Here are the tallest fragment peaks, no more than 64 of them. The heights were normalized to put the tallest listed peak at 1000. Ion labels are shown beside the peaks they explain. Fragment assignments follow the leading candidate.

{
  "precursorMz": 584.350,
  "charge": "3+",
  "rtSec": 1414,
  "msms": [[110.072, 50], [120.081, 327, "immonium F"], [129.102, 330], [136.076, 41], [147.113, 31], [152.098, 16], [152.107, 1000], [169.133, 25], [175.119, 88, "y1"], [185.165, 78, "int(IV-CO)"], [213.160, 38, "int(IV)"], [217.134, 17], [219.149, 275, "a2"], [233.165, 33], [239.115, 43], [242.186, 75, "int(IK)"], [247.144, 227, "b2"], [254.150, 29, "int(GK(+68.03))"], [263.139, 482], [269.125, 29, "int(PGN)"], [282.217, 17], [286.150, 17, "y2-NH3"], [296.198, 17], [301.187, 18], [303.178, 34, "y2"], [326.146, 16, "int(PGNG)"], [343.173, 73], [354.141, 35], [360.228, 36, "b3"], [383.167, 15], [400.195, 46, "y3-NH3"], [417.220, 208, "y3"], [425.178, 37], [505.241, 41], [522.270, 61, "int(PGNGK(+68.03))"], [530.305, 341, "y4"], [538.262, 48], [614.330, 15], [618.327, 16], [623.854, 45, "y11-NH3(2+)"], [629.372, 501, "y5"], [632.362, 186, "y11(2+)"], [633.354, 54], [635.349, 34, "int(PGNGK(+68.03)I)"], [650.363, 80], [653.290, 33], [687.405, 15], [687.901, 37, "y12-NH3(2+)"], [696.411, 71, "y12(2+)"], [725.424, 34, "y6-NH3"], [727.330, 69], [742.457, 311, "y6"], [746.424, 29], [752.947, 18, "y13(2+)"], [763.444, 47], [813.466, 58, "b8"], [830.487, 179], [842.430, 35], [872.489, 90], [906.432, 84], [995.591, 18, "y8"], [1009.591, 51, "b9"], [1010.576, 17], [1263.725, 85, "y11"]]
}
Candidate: VFIKPGNGK(+68.03)IVINQR, probability 99%
Modified residues: crotonylation on K9 | Formula: C81H135N23O20 | Calculated mass: 1750.0254 Da | Matched intensity: 52% | Cleavages seen: 11 of 14 | From protein: Small ribosomal subunit protein uS9 (rpsI, P0A7X5) | Protein positions: 19-33 | Species: Escherichia coli | Neutral mass: 1750.028 Da

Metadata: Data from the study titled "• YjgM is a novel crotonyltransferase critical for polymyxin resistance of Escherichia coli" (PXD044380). Species of origin: Escherichia coli. Sample details: material: whole-cell protein; genotype: wild type; extract: crotonyl-lysine peptide enrichment. The protein sample was treated with trypsin for digestion. Instrument: Q Exactive, HCD.